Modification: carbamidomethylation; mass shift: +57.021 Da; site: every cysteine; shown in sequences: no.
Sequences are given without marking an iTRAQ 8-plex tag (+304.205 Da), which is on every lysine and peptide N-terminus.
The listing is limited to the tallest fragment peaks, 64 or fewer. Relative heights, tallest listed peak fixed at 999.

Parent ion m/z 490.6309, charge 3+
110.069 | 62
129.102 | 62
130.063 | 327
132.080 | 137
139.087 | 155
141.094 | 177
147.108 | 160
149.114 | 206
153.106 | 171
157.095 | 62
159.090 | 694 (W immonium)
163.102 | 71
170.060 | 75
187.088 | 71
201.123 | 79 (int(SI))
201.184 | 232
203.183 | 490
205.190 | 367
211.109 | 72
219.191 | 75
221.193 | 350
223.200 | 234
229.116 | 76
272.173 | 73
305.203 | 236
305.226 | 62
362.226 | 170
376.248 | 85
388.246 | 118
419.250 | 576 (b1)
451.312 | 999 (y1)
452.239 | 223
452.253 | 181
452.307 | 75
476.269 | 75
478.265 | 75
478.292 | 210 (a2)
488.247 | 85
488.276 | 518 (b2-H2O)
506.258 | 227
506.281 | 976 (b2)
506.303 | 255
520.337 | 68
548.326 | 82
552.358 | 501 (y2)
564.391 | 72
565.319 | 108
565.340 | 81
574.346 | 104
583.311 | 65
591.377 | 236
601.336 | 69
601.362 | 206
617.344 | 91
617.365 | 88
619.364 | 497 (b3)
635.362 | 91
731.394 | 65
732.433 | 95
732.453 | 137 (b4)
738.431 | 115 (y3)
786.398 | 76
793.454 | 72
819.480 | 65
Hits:
1) NSILWTK, probability 99%
Elemental formula: C54[13C]14H112N16[15N]2O17
Monoisotopic mass: 1468.8863 Da
Matched intensity: 42%
Bond coverage: 6 of 6
Protein's organism: Felis catus
Precursor neutral mass: 1468.871 Da
Order not fixed by the main ion series: none

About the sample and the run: Source species: Felis catus. Recorded for this sample: time: 7 days post-infection. Proteins were proteolysed with trypsin. The instrument used was TripleTOF 5600.